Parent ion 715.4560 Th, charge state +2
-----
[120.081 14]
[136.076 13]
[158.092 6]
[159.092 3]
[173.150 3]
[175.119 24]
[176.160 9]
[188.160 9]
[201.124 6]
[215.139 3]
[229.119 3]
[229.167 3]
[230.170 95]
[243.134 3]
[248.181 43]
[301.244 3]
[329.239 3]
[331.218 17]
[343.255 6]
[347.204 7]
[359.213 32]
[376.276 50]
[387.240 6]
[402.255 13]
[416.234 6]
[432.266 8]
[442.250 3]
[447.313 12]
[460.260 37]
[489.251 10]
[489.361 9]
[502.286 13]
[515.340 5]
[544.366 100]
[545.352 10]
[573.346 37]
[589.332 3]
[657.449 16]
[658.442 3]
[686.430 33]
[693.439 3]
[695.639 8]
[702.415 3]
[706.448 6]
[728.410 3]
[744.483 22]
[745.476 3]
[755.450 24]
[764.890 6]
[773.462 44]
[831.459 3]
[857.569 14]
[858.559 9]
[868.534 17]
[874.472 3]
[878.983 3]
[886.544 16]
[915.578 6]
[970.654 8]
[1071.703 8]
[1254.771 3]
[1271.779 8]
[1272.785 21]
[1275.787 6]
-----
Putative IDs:
  [TMT6plex]-ETLLSLPAK[TMT6plex] - confident
Mods: a TMT 6/10/11-plex tag on the N-terminus and a TMT 6/10/11-plex tag on K9
Chemical formula: C60[13C]8H118N12[15N]2O18
Monoisotopic mass: 1428.8958 Da
Precursor error: +1.2 ppm
Explained intensity: 67%
Cleavages seen: 8 of 8
Protein: Uncharacterized protein C6orf132 (C6orf132, Q5T0Z8)
Location: 513-521
Protein's organism: Homo sapiens
Stretches of unproven order: none
Peak assignments: y1 = 376.276, y2 = 447.313, y3 = 544.366, y4 = 657.449, y5 = 744.483, y6 = 857.569, y7 = 970.654, y8 = 1071.703, b1 = 359.213, b2 = 460.260, b3 = 573.346, b4 = 686.430, b5 = 773.462, b6 = 886.544, b2-H2O = 442.250, b5-H2O = 755.450, b6-H2O = 868.534, a1 = 331.218, a2 = 432.266, a3 = 545.352, p-H2O 2+ = 706.448, internal LS = 201.124, internal TL = 215.139, tag ion = 230.170

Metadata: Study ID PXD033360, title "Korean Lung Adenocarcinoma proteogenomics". Origin (species): Homo sapiens. The sample: material: lung tissue; clinical group: never-smoker lung adenocarcinoma without EGFR or ALK alteration; extract: tryptic peptides, high-pH reversed-phase fraction, global proteome; fraction: 15. Protease: trypsin. How were the spectra acquired? On Q Exactive, using HCD.